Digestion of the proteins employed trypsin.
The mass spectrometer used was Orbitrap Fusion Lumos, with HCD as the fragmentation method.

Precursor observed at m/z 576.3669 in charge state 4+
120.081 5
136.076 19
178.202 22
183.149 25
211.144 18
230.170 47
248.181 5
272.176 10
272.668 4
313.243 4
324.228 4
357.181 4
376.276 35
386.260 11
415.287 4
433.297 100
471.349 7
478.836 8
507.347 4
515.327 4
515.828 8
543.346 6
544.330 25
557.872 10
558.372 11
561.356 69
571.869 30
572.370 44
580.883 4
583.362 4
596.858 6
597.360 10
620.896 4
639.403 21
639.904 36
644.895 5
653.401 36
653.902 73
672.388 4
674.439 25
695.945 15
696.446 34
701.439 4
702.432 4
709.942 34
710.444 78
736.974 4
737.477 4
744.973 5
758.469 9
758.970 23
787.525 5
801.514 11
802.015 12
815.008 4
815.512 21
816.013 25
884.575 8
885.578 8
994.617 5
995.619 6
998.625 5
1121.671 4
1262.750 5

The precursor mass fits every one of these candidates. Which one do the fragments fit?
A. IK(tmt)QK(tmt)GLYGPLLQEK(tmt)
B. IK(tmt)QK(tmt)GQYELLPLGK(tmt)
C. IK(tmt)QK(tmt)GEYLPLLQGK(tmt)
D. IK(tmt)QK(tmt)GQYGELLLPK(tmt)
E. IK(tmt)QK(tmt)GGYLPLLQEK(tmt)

Candidate C.

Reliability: firm, 99%
Peak annotations:
376.28,y1
433.30,y2
561.36,y3
674.44,y4
787.53,y5
884.58,y6
471.35,b2
478.84,b4^2+
507.35,b5^2+
571.87,b6^2+
653.40,b7^2+
709.94,b8^2+
758.47,b9^2+
815.01,b10^2+
415.29,y2-18
543.35,y3-18
544.33,y3-17
272.67,y3-17^2+
324.23,internal LPL
672.39,internal QK(tmt)GE
136.08,imm Y
230.17,whole tag
885.58,y6 isotope